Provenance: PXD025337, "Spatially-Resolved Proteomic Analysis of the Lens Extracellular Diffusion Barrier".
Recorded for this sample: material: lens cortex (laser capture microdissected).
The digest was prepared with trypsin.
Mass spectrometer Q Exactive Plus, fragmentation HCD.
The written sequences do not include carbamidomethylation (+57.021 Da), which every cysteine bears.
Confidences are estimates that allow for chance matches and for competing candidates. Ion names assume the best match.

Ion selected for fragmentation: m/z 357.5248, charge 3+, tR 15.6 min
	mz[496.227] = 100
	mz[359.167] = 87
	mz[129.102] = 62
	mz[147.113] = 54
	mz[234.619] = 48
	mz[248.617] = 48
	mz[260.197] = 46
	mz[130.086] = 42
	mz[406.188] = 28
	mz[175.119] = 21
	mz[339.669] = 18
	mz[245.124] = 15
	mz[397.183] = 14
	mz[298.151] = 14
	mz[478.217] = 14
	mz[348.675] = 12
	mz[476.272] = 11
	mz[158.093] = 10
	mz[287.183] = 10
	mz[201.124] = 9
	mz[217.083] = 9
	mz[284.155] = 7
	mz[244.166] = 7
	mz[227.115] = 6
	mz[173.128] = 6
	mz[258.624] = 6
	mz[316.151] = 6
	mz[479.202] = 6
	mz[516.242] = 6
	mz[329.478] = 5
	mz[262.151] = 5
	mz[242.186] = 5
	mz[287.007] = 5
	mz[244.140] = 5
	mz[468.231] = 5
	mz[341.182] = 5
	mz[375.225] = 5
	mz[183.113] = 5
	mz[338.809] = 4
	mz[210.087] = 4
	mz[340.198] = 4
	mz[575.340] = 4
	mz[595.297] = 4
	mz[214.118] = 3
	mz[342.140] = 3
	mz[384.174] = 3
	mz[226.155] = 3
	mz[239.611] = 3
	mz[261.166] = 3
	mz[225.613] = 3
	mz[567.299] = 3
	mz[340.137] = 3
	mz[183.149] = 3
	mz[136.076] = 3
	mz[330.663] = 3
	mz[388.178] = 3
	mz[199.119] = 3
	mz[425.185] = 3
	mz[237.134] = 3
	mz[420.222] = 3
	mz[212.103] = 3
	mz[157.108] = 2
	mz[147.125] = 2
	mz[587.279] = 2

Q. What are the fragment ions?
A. 147.11 y1+ +K | 260.20 y2+ +L | 375.23 y3+ +D | 476.27 y4+ +T | 575.34 y5+ +V | 244.14 b2+ +RS | 359.17 b3+ +D | 496.23 b4+ +H | 248.62 b4++ | 595.30 b5+ +V | 298.15 b5++ | 348.68 b6++ +T | 406.19 b7++ +D | 129.10 y1-H2O+ | 130.09 y1-NH3+ | 242.19 y2-H2O+ | 227.12 b2-NH3+ | 342.14 b3-NH3+ | 478.22 b4-H2O+ | 479.20 b4-NH3+ | 239.61 b4-H2O++ | 339.67 b6-H2O++ | 397.18 b7-H2O++ | 468.23 a4+ | 567.30 a5+ | 173.13 int. VT-CO | 183.11 int. VT-H2O | 201.12 int. VT | 217.08 int. TD | 237.13 int. HV | 316.15 int. VTD

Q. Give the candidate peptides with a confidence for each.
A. RSDHVTDLK, very strong, 99%

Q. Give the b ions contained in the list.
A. b2, b3, b4, b5, b6 and b7.